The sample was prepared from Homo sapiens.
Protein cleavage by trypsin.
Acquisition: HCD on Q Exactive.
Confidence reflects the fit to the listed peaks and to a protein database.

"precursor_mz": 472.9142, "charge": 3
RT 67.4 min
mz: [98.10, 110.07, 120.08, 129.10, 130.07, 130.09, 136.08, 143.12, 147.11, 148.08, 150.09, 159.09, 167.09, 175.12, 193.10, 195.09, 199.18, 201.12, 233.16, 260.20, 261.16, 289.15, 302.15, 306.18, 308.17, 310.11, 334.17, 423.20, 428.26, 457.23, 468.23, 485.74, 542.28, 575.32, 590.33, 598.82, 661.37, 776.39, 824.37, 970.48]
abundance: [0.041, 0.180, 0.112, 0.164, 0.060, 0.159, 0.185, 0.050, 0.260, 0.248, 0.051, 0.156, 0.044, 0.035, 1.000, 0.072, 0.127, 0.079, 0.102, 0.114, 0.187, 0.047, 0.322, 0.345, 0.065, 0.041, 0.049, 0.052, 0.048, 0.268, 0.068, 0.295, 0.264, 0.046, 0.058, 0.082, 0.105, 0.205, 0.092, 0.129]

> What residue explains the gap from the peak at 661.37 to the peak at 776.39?
It works out to 115.02, which fits aspartate (D) (residue mass 115.03).

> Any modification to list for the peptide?
Yes, modified as follows: carbamidomethylation on the N-terminus.

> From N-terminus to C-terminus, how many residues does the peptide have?
12 residues long.

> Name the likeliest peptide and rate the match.
(cam)-YIIGHDAGSWLK
Estimated confidence: very likely, 85%

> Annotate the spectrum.
a1+ at 193.10, a2+ at 306.18, y9++ at 485.74, y8++ at 457.23, y10++ at 542.28, y1+ at 147.11, y7+ at 776.39, immonium Y at 136.08, immonium H at 110.07, y1-H2O+ at 129.10, y1-NH3+ at 130.09, immonium W at 159.09, y9+ at 970.48, y2+ at 260.20, y6+ at 661.37, y11++ at 598.82, internal-GH at 195.09, internal-IGH at 308.17, y5+ at 590.33, internal-IGHD at 423.20, b2+ at 334.17, internal-GH-CO at 167.09, internal-GHD at 310.11